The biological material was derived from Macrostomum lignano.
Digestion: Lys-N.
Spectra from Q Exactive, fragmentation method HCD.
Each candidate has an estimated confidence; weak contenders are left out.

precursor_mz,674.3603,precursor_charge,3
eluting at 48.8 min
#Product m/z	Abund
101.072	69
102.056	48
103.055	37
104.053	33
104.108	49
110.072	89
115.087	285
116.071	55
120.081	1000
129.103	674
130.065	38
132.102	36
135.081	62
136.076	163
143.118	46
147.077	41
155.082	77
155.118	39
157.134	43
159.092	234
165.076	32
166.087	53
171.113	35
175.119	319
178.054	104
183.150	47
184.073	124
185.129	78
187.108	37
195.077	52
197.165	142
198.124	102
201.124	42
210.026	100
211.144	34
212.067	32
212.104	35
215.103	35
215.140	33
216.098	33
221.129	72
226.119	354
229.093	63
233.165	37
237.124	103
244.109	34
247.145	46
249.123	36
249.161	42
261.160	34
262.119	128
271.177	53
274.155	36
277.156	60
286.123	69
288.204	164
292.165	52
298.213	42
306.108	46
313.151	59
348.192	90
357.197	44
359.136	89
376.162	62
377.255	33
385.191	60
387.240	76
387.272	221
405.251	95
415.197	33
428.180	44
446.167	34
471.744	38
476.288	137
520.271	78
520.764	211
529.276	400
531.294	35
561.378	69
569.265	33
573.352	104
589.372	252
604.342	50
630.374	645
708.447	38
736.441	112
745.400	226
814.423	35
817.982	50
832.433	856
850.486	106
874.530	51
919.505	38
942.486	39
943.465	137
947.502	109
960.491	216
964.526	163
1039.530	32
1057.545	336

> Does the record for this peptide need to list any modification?
None.

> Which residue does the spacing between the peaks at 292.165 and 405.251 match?
The spacing comes out at 113.086. That corresponds to leucine or isoleucine (L/I), residue mass 113.084.

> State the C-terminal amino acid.
Arginine, symbol R.

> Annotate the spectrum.
175.119 [y1 +R], 288.204 [y2 +I], 387.272 [y3 +V], 573.352 [y4 +W], 630.374 [y5 +G], 745.400 [y6 +D], 832.433 [y7 +S], 960.491 [y8 +Q], 1057.545 [y9 +P], 529.276 [y9^2], 292.165 [b2 +KY], 405.251 [b3 +L], 476.288 [b4 +A], 589.372 [b5 +L], 736.441 [b6 +F], 850.486 [b7 +N], 964.526 [b8 +N], 531.294 [b9^2 +P], 271.177 [y2-NH3], 814.423 [y7-H2O], 942.486 [y8-H2O], 943.465 [y8-NH3], 471.744 [y8-H2O^2], 1039.530 [y9-H2O], 520.271 [y9-H2O^2], 520.764 [y9-NH3^2], 274.155 [b2-H2O], 387.240 [b3-H2O], 947.502 [b8-NH3], 377.255 [a3], 561.378 [a5], 708.447 [a6], 157.134 [int LA-CO], 185.129 [int LA], 198.124 [int PQ-CO], 212.104 [int NP], 216.098 [int QS], 226.119 [int PQ], 229.093 [int NN], 233.165 [int LF-CO], 244.109 [int GW], 249.161 [int YL-CO], 261.160 [int LF], 262.119 [int FN], 277.156 [int YL], 298.213 [int LAL], 313.151 [int PQS], 348.192 [int YLA], 359.136 [int DGW], 376.162 [int FNN], 428.180 [int PQSD], 446.167 [int SDGW], 101.072 [immonium Q], 120.081 [immonium F], 136.076 [immonium Y], 159.092 [immonium W]

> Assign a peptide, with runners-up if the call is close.
  KYLALFNNPQSDGWVIR [99%]

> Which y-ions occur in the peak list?
y1, y2, y3, y4, y5, y6, y7, y8 and y9.

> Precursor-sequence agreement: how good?
The calculated m/z is 674.3583, so the error is +3.0 ppm.

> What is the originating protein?
Serine hydroxymethyltransferase (A0A1I8GMN5), residues 47 to 63; number of other genes with the same peptide: 2.

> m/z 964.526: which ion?
m/z 964.526 is labelled b8, which refers to the first 8 residues (KYLALFNN), charge 1+.